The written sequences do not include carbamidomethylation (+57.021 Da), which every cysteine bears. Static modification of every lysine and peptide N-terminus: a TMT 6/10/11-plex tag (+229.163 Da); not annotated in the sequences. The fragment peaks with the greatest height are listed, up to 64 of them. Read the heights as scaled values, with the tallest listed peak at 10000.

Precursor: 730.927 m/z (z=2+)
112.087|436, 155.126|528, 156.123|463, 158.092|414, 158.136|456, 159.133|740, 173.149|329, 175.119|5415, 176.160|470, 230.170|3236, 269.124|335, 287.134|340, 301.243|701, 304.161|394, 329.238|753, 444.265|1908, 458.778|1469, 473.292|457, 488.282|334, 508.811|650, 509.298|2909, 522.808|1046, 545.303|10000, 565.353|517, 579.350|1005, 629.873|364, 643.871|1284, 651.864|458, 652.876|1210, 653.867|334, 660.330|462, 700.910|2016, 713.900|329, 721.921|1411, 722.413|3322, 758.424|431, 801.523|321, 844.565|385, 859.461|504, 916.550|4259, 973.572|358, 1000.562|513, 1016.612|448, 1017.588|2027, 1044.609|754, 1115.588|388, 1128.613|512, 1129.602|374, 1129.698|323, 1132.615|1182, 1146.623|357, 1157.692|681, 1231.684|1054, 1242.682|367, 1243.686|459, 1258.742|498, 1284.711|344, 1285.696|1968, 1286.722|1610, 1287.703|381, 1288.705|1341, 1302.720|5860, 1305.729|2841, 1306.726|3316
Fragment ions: 112.087 = imm. R-NH3, 158.092 = y1-NH3, 175.119 = y1, 230.170 = cleaved tag, 287.134 = y2-NH3, 301.243 = a1, 304.161 = y2, 329.238 = b1, 444.265 = b2, 458.778 = b4++, 473.292 = int. DK, 488.282 = y4, 509.298 = y7++, 522.808 = b6++, 545.303 = y5, 579.350 = b7++, 643.871 = b8++, 660.330 = y6, 721.921 = p-H2O++, 722.413 = p-NH3++, 801.523 = b3, 916.550 = b4, 973.572 = b5, 1000.562 = y7-NH3, 1016.612 = a6, 1017.588 = y7, 1044.609 = b6, 1115.588 = y8-NH3, 1129.698 = a7, 1132.615 = y8, 1157.692 = b7
Best match: VDKDGALER (99%)
Monoisotopic mass: 1459.8400 Da
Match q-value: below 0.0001
Observed mass: 1459.839 Da
Stretches of unproven order: none

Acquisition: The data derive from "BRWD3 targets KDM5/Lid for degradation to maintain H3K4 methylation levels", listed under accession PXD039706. Taxon: Drosophila melanogaster. Sample conditions: material: embryos; time: 18-24 h after egg laying; extract: anti-HA immunoprecipitation; mixed conditions: BRWD3-HA IP and Oregon-R control IP, 3 replicates each. The protein sample was treated with trypsin for digestion. The instrument was Orbitrap Fusion, and the fragmentation method was HCD.